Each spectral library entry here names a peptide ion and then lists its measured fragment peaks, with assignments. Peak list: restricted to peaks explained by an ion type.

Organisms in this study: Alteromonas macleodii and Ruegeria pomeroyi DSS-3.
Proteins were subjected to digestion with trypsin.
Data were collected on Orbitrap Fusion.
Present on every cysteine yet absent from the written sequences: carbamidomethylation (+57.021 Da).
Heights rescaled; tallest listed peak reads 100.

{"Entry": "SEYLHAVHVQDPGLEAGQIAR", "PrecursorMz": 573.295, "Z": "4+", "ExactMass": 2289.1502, "peakList": [[155.081, 17, "PG internal"], [175.119, 54, "y1"], [186.087, 22, "GQ internal"], [217.081, 17, "b2"], [246.156, 33, "y2"], [257.124, 14, "AGQ internal"], [359.239, 54, "y3"], [380.145, 23, "b3"], [469.229, 15, "b8++"], [487.298, 24, "y4"], [527.293, 16, "y5-NH3"], [544.320, 100, "y5"], [582.793, 15, "b10++"], [615.354, 79, "y6"], [640.304, 72, "b11++"], [701.320, 15, "b6"], [717.342, 72, "b13++"], [726.388, 15, "y7-H2O"], [744.398, 29, "y7"], [773.882, 16, "b14++"], [800.393, 18, "b7"], [937.455, 15, "b8"], [1279.606, 20, "b11"]]}
Confidence: 0.99

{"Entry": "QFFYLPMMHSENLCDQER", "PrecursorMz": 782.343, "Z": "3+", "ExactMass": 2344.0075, "peakList": [[175.119, 39, "y1"], [229.100, 36, "PM internal"], [248.139, 65, "a2"], [258.124, 47, "b2-H2O"], [276.134, 27, "b2"], [283.144, 34, "FY-CO internal"], [311.139, 31, "FY internal"], [406.175, 52, "b3-NH3"], [423.202, 21, "b3"], [432.220, 56, "y3"], [568.256, 19, "b4-H2O"], [644.271, 45, "y10++"], [681.340, 21, "b5-H2O"], [707.275, 26, "y5"], [709.791, 23, "y11++"], [815.329, 21, "y13-NH3++"], [823.840, 100, "y13++"], [880.380, 20, "y14++"], [934.401, 31, "y7"], [1063.444, 30, "y8"], [1150.478, 96, "y9"], [1287.537, 47, "y10"], [1418.587, 20, "y11"], [1646.668, 27, "y13"]]}
Confidence: 0.99